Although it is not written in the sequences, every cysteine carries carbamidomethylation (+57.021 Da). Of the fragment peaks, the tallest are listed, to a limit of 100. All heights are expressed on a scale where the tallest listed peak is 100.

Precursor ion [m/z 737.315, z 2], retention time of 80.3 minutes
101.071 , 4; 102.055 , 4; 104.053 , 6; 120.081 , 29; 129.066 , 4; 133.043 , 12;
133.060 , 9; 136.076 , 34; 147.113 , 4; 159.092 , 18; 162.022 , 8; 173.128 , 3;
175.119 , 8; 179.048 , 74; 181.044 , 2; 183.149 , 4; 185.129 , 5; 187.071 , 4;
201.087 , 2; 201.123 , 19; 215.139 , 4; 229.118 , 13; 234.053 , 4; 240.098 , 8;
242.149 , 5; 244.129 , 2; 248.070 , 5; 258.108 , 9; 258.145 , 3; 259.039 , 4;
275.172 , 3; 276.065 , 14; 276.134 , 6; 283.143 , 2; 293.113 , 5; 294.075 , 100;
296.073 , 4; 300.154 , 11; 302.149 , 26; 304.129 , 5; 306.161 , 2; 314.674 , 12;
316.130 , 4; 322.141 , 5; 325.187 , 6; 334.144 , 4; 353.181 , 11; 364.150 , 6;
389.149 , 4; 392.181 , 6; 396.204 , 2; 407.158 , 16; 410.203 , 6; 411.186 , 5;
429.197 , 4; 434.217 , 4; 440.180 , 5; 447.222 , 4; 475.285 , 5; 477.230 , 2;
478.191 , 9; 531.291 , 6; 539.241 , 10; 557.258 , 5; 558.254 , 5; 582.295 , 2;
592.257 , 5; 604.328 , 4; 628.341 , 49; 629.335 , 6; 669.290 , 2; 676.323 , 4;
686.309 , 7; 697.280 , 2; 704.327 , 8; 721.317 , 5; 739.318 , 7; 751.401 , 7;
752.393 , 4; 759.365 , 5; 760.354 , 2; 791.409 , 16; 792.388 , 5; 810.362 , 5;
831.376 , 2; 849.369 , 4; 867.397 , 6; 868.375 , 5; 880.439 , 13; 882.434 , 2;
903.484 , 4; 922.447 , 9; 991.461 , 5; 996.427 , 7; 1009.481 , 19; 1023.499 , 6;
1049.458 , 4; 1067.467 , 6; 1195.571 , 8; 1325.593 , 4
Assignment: EQLGEFYEALDC
Confidence: confident, 99%
Matched intensity: 54% | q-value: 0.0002 | Termini: one end was not made by the enzyme | Order not shown by the fragments: E1-Q2, L3-E5
Interpreted peaks: 179.048 is y1 | 294.075 is y2 | 407.158 is y3 | 478.191 is y4 | 258.108 is b2 | 557.258 is b5 | 704.327 is b6 | 867.397 is b7 | 996.427 is b8 | 1067.467 is b9 | 276.065 is y2-H2O | 389.149 is y3-H2O | 240.098 is b2-H2O | 353.181 is b3-H2O | 410.203 is b4-H2O | 411.186 is b4-NH3 | 539.241 is b5-H2O | 686.309 is b6-H2O | 849.369 is b7-H2O | 1049.458 is b9-H2O | 102.055 is a1 | 185.129 is int(AL) | 187.071 is int(GE) | 201.087 is int(EA) | 201.123 is int(LD-CO) | 229.118 is int(LD) | 242.149 is int(QL) | 293.113 is int(YE) | 300.154 is int(LGE) | 364.150 is int(YEA) | 429.197 is int(EALD) | 440.180 is int(EFY) | 447.222 is int(LGEF) | 477.230 is int(YEAL) | 101.071 is Imm-Q | 120.081 is Imm-F | 133.043 is Imm-C(cam) | 136.076 is Imm-Y

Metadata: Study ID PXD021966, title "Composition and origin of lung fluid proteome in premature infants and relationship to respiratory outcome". Sample species: Homo sapiens. Global proteomics of tracheal aspirate and plasma from intubated extremely premature infants with lung injury, to find the composition and origin of lung fluid proteins and candidate biomarkers of later respiratory outcome. This deposit contains tracheal aspirate and plasma runs from different infants. Sample details: material: tracheal aspirate; clinical group: intubated premature infant with lung injury. Enzymatic digestion was performed using trypsin. How were the spectra acquired? On Q Exactive, using HCD.